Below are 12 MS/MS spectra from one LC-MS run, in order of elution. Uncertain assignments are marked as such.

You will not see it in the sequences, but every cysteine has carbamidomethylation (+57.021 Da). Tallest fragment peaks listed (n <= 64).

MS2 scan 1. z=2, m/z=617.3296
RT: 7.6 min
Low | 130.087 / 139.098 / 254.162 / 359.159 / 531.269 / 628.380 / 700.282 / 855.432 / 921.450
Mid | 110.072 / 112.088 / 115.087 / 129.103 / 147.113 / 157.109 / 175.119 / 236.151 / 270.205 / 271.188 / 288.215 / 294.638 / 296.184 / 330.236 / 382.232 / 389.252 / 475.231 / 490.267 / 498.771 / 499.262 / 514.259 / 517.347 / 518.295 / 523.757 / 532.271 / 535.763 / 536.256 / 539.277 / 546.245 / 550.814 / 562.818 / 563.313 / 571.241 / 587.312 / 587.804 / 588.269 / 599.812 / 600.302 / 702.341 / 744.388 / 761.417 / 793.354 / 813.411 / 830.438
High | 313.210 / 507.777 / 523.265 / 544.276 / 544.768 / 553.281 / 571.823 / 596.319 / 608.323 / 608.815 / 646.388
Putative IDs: none found
Neutral mass: 1232.645 Da

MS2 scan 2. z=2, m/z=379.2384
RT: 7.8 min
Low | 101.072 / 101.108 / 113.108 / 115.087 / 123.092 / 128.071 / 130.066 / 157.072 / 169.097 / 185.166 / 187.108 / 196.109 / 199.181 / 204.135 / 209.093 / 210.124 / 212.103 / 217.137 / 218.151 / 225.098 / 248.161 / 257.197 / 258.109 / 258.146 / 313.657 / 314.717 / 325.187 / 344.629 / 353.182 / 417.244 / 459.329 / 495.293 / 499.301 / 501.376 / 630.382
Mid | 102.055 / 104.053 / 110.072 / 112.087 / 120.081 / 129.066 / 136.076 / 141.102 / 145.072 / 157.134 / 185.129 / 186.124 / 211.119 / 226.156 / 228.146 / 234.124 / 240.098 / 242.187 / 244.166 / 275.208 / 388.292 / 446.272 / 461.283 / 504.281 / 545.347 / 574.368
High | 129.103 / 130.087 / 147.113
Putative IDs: unidentified
Neutral mass: 756.462 Da

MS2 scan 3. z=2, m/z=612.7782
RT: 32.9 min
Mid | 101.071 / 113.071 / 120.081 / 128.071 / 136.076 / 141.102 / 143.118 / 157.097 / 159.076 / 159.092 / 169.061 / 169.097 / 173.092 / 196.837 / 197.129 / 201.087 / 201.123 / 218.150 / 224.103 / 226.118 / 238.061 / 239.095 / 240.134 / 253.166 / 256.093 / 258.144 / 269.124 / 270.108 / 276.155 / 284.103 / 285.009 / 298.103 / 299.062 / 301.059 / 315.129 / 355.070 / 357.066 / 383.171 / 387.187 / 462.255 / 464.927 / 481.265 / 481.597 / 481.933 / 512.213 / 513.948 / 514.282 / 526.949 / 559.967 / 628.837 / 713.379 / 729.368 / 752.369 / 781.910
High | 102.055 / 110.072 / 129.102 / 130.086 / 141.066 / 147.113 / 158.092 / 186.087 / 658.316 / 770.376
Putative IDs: no reliable match
Neutral mass: 1223.542 Da

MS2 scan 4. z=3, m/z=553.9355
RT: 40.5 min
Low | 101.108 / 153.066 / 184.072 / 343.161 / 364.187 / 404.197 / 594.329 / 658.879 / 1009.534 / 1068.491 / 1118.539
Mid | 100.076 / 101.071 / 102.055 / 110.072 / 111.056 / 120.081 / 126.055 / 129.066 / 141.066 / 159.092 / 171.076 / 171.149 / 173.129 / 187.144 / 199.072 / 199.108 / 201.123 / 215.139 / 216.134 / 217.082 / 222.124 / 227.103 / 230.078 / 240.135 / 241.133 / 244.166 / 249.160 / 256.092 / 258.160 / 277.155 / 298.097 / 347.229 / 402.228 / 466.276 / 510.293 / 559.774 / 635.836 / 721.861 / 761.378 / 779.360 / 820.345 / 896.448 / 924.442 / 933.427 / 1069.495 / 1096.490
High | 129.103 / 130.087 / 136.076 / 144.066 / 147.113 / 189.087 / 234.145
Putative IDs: unknown
Neutral mass: 1658.785 Da

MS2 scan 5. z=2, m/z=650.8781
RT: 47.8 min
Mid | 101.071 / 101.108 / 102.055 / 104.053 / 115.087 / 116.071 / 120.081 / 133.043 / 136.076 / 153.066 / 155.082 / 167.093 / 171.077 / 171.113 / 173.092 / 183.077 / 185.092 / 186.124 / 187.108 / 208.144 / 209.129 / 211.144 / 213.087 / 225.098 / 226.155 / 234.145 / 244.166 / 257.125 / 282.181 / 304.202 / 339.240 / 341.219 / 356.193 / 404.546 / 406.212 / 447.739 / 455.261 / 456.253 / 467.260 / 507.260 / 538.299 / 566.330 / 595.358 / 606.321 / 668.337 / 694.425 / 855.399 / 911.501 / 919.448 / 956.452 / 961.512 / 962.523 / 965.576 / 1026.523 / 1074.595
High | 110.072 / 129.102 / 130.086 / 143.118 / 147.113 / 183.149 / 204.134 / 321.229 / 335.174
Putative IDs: no confident match
Neutral mass: 1299.742 Da
Part of the spectrum fits: KPIAGQVVTAMGK [z=2] - y1 = 147.113 | y2 = 204.134 | b2 = 226.155 | y3 = 335.174 | b3 = 339.240 | y4 = 406.212 | y5 = 507.260 | b6 = 595.358 | b7 = 694.425 | y10 = 961.512 | b10 = 965.576 | y11 = 1074.595

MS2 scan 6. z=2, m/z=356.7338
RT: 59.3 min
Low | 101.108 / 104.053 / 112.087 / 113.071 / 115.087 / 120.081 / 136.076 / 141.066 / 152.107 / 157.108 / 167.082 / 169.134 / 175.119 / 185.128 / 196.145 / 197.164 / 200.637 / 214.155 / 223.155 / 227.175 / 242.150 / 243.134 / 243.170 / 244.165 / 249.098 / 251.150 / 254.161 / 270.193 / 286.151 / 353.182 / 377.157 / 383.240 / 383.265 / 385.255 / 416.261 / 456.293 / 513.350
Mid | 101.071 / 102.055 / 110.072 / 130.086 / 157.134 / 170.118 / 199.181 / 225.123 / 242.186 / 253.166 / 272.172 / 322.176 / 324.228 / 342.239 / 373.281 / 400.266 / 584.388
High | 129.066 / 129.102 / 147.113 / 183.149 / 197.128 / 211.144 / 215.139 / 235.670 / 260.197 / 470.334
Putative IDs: not identified
Neutral mass: 711.453 Da

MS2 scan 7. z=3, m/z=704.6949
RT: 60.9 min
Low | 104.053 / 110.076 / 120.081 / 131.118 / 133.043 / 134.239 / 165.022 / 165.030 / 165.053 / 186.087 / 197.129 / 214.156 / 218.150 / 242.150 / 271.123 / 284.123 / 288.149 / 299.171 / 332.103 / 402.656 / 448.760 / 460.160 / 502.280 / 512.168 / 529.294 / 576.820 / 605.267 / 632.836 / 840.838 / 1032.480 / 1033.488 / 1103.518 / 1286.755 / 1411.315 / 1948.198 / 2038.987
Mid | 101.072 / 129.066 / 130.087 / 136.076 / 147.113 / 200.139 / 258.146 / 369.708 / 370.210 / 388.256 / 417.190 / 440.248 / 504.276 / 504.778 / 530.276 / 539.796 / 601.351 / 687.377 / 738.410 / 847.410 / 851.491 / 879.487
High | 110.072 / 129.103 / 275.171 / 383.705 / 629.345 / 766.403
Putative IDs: unidentified
Neutral mass: 2111.063 Da

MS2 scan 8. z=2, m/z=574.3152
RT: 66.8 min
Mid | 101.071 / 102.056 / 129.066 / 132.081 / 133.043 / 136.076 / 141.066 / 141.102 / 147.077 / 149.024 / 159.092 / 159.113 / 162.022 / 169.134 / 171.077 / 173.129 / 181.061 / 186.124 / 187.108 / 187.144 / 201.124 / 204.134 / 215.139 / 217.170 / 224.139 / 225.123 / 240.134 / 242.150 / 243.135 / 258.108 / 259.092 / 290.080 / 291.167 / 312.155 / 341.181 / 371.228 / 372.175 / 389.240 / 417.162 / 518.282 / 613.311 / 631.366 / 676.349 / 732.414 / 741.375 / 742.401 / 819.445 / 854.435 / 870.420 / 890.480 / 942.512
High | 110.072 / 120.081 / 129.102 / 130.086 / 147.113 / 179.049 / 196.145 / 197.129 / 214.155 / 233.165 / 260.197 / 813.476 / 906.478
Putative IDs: {"QLSSTIEELK": "99%"}
Calculated monoisotopic mass: 1146.6132 Da | Neutral mass: 1146.616 Da
Fragment matches: y1 = 147.113 | y2 = 260.197 | y3 = 389.240 | y4 = 518.282 | y5 = 631.366 | y6 = 732.414 | y7 = 819.445 | y8 = 906.478 | b2 = 242.150 | y1-H2O = 129.102 | y1-NH3 = 130.086 | y3-H2O = 371.228 | b2-H2O = 224.139 | b2-NH3 = 225.123 | b3-NH3 = 312.155 | b7-H2O = 741.375 | b8-H2O = 870.420 | a1 = 101.071 | a2 = 214.155 | internal-IEE = 372.175 | imm E = 102.056

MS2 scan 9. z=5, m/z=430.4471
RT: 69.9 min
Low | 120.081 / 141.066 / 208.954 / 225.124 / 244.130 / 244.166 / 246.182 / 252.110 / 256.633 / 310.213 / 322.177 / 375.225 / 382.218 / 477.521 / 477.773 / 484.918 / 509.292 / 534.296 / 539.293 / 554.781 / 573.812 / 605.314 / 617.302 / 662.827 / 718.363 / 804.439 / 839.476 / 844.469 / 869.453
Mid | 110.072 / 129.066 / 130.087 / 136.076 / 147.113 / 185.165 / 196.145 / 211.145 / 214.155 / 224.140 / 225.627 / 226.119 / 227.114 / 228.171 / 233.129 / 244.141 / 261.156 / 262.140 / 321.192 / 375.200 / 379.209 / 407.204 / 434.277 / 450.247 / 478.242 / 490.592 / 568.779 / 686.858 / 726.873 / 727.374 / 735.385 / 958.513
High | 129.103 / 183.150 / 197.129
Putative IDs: {"QLPLVKPYLRSVQNHNNK": "90%"}
Calculated monoisotopic mass: 2147.1964 Da | Neutral mass: 2147.199 Da
Fragment matches: y1 = 147.113 | y2 = 261.156 | y3 = 375.200 | y4++ = 256.633 | y11++ = 686.858 | y12++ = 735.385 | y12+++ = 490.592 | y16^5 = 382.218 | y1-H2O = 129.103 | y1-NH3 = 130.087 | y2-NH3 = 244.130 | y12-NH3++ = 726.873 | b2-H2O = 224.140 | b2-NH3 = 225.124 | b3-H2O = 321.192 | b3-NH3 = 322.177 | b4-H2O = 434.277 | a2 = 214.155 | internal-PLV = 310.213 | imm H = 110.072 | imm Y = 136.076 | y12-NH3++ isotope = 727.374

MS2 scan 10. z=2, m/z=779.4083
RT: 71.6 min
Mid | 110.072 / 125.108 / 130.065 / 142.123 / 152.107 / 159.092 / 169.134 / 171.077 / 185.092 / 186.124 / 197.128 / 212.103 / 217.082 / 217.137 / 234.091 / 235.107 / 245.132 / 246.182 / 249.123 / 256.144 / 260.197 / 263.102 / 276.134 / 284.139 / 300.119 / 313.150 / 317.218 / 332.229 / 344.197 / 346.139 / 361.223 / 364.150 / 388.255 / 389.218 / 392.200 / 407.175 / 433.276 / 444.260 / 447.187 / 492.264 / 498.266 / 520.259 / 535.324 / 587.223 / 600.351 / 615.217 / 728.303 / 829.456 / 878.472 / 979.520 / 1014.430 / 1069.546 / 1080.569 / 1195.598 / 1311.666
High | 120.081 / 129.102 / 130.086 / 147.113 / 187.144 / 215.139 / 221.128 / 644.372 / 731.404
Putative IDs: no peptide assigned
Neutral mass: 1556.802 Da
Part of the spectrum fits: LTFDTTFSPNTGKK [z=2] - y1 = 147.113 | b2 = 215.139 | y3 = 332.229 | y4 = 433.276 | y6 = 644.372 | y7 = 731.404 | y8 = 878.472 | y9 = 979.520 | y10 = 1080.569 | y11 = 1195.598

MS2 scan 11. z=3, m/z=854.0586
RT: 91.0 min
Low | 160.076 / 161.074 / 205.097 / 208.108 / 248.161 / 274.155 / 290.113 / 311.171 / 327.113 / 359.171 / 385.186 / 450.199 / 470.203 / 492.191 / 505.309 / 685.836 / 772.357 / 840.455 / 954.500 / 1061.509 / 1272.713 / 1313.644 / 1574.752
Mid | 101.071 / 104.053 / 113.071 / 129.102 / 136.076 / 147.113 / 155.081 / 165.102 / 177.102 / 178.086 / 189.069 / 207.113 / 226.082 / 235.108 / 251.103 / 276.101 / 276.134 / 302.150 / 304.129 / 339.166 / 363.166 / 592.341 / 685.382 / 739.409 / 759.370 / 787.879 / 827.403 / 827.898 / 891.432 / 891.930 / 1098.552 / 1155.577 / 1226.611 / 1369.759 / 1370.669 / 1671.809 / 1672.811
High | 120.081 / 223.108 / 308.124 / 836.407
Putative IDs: not identified
Neutral mass: 2559.154 Da

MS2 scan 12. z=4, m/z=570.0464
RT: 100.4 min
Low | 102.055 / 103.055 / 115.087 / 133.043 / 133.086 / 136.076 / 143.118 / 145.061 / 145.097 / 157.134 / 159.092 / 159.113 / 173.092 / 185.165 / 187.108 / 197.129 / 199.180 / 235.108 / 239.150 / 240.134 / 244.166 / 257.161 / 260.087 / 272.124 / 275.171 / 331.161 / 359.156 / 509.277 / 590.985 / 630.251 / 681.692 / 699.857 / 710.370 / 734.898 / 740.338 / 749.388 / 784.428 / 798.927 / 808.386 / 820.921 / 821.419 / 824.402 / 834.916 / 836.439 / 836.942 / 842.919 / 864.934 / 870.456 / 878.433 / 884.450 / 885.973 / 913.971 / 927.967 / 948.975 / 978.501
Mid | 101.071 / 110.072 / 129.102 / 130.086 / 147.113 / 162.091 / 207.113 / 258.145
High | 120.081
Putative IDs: no confident match
Neutral mass: 2276.156 Da

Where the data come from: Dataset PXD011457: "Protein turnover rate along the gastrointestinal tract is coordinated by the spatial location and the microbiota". Taxonomy: Mus musculus. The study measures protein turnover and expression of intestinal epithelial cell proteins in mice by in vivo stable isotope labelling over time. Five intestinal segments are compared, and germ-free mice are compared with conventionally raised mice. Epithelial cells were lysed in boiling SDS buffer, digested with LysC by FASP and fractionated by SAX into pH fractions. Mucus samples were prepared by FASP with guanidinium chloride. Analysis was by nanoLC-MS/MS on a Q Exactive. Conditions of this sample: fraction: SAX fraction pH 11. Fragment ions were generated by HCD.